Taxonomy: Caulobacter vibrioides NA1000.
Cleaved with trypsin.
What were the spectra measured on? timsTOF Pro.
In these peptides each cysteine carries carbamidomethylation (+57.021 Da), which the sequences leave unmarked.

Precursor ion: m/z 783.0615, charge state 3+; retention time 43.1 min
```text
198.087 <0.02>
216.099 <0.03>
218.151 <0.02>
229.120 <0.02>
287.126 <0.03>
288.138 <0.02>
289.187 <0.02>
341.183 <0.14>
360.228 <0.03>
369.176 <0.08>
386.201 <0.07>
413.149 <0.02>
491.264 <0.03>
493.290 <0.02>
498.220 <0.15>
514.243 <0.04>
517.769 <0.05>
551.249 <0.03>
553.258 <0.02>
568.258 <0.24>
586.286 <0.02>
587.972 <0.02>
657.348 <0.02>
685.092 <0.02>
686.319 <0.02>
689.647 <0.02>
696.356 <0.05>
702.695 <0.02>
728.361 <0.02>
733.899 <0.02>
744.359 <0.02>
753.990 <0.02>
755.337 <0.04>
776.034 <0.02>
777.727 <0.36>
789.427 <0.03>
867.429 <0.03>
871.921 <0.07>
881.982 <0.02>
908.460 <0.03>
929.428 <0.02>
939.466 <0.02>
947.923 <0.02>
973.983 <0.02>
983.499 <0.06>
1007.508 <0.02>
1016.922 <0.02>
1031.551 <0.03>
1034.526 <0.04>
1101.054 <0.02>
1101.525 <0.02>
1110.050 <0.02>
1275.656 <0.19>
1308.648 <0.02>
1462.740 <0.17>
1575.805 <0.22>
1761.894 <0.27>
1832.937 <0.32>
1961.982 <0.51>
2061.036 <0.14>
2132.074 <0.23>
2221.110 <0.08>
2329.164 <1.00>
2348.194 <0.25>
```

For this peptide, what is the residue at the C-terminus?
That is lysine (K).

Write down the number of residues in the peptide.
22 residues in total.

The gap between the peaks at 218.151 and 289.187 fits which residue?
The gap equals 71.036 and corresponds to alanine (A), which has a residue mass of 71.037.

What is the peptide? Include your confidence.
{"QSAVEAWIADNKPDAIFMAAAK": "confident, 99%"}

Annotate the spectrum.
198.087 b2-H2O, 216.099 b2, 218.151 y2, 229.120 int. VE, 289.187 y3, 341.183 int. KPD, 360.228 y4, 369.176 b4-NH3, 386.201 b4, 491.264 y5, 498.220 b5-NH3, 517.769 y10 2+, 586.286 b6, 696.356 y13 2+, 755.337 b7-NH3, 867.429 b8-H2O, 908.460 y17-NH3 2+, 939.466 b9-NH3, 1034.526 y10, 1101.054 b21 2+, 1110.050 y21 2+, 1462.740 y14, 1575.805 y15, 1761.894 y16, 1832.937 y17, 1961.982 y18, 2061.036 y19, 2132.074 y20